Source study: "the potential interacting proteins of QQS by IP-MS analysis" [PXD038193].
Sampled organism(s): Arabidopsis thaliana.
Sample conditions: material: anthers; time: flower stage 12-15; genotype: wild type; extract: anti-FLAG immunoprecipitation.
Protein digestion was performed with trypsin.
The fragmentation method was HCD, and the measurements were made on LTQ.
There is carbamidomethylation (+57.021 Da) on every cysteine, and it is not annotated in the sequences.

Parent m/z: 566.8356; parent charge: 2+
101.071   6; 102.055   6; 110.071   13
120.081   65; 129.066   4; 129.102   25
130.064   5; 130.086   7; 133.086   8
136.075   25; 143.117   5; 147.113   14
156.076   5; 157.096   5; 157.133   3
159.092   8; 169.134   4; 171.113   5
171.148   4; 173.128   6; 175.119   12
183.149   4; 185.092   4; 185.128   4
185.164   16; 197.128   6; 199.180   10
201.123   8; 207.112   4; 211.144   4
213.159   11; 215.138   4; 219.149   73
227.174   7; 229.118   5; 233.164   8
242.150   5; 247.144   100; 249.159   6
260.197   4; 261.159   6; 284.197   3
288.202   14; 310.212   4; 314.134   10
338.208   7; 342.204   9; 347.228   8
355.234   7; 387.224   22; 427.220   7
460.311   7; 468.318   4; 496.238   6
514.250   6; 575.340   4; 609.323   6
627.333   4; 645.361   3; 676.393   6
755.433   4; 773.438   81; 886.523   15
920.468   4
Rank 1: VFIPTDLSLK
Posterior probability: 0.99
Formula: C54H89N11O15
Calculated monoisotopic mass: 1131.6540 Da
Error: +2.4 ppm
Backbone bonds with an ion: 8 of 9
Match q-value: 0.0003
Neutral mass: 1131.657 Da
Stretches of unproven order: V1-F2
Matched peaks: 147.113 is y1+ | 260.197 is y2+ | 347.228 is y3+ | 460.311 is y4+ | 575.340 is y5+ | 676.393 is y6+ | 773.438 is y7+ | 387.224 is y7++ | 886.523 is y8+ | 247.144 is b2+ | 129.102 is y1-H2O+ | 130.086 is y1-NH3+ | 755.433 is y7-H2O+ | 219.149 is a2+ | 173.128 is LS-CO internal | 183.149 is IP-CO internal | 201.123 is LS internal | 211.144 is IP internal | 229.118 is DL internal | 233.164 is FI-CO internal | 261.159 is FI internal | 314.134 is PTD internal | 427.220 is IPTD internal | 514.250 is PTDLS internal | 627.333 is PTDLSL internal | 120.081 is immonium F